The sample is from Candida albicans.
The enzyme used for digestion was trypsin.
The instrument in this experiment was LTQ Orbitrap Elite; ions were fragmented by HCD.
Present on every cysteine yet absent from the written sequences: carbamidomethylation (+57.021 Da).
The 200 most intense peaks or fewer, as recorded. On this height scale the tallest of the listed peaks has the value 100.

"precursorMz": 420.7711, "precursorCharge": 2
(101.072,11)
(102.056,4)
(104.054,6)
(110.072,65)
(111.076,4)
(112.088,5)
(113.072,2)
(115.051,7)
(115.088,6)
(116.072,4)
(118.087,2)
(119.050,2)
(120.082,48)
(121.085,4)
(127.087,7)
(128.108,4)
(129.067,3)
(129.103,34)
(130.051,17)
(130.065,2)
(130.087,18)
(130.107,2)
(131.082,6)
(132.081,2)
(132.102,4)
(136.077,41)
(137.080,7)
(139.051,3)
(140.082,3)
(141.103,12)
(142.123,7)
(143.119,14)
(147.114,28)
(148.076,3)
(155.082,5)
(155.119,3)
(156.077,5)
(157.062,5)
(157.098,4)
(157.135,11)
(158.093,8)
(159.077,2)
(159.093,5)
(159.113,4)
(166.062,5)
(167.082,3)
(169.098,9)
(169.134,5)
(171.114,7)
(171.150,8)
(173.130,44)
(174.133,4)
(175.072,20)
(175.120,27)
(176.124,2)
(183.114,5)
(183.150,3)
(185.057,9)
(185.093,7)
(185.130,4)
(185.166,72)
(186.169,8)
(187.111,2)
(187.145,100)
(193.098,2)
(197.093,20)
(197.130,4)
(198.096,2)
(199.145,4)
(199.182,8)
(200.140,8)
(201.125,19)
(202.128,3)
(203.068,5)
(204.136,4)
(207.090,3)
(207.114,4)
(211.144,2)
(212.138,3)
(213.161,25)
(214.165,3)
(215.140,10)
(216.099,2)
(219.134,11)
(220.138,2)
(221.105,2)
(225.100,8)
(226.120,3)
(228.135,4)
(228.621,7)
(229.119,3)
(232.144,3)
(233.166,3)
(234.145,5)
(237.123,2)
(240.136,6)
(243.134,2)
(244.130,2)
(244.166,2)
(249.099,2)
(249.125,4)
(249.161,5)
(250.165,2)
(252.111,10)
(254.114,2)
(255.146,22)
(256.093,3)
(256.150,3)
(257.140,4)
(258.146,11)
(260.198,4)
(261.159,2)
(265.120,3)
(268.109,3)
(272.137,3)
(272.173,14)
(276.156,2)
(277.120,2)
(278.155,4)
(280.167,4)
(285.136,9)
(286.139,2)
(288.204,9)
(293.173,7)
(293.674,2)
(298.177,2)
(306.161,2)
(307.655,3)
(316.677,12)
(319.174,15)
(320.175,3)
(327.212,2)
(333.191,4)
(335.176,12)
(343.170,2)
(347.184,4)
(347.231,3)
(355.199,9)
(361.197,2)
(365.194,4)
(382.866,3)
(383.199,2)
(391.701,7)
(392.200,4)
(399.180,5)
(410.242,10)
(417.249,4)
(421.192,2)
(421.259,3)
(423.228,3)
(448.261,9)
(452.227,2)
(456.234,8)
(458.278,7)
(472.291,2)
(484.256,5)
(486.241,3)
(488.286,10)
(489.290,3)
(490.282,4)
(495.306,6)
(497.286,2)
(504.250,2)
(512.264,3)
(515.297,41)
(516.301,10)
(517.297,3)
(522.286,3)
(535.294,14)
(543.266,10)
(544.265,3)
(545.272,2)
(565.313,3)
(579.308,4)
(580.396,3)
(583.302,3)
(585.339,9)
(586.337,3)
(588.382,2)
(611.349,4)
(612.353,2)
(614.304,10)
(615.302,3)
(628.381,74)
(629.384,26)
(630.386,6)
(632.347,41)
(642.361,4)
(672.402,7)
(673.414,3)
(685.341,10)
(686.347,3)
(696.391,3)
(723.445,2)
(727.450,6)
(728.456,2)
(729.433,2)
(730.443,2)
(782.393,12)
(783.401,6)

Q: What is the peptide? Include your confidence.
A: LVLGSVPR 0.99

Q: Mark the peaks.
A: {"112.088": "Imm-R-NH3", "158.093": "y1-NH3", "175.120": "y1", "176.124": "y1 iso1", "185.166": "a2", "186.169": "a2 iso1", "213.161": "b2", "214.165": "b2 iso1", "226.120": "internal GSV-H2O", "240.136": "internal LGS-H2O", "244.130": "internal GSV", "255.146": "y2-NH3", "256.150": "y2-NH3 iso1", "258.146": "internal LGS", "272.173": "y2", "458.278": "y4", "497.286": "y5-H2O", "515.297": "y5", "516.301": "y5 iso1", "611.349": "y6-NH3", "612.353": "y6-NH3 iso1", "628.381": "y6", "629.384": "y6 iso1", "630.386": "y6 iso2", "727.450": "y7", "728.456": "y7 iso1"}

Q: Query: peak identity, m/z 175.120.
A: m/z 175.120 represents y1, namely the last residue (R), charge 1+.

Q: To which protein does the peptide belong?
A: ATP-dependent RNA helicase DBP10 (DBP10, Q5ANB2), residues 549 to 556.

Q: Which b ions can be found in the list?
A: b2.

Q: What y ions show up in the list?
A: y1, y2, y4, y5, y6 and y7.